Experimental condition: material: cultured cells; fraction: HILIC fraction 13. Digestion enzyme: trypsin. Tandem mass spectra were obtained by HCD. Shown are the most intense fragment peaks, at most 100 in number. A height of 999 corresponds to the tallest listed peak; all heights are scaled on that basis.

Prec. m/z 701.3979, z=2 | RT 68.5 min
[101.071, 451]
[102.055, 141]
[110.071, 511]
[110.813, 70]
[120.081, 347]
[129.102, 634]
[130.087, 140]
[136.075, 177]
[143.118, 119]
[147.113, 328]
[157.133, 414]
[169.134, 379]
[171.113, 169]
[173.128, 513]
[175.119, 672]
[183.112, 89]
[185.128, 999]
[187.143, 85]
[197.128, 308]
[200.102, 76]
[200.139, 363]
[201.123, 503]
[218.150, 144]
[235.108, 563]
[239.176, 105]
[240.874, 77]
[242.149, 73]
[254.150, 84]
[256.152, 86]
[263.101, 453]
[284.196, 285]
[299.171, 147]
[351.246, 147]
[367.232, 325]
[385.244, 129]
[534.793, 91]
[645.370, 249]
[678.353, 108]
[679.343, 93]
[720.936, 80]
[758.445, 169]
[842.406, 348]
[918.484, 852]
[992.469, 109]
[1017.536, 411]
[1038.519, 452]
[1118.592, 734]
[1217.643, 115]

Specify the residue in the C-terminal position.
The residue is arginine (R).

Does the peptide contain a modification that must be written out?
Yes: carbamidomethylation on C6.

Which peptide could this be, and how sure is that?
LAVTVC[Carbamidomethyl]INKIDR (99%)

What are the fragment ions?
mz,ion
175.119,y1
645.370,y5
758.445,y6
918.484,y7
1017.536,y8
1118.592,y9
1217.643,y10
185.128,b2
284.196,b3
385.244,b4
367.232,b4-H2O
157.133,a2

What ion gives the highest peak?
The ion b2 gives the peak at m/z 185.128; it corresponds to the first 2 residues (LA), charge 1+.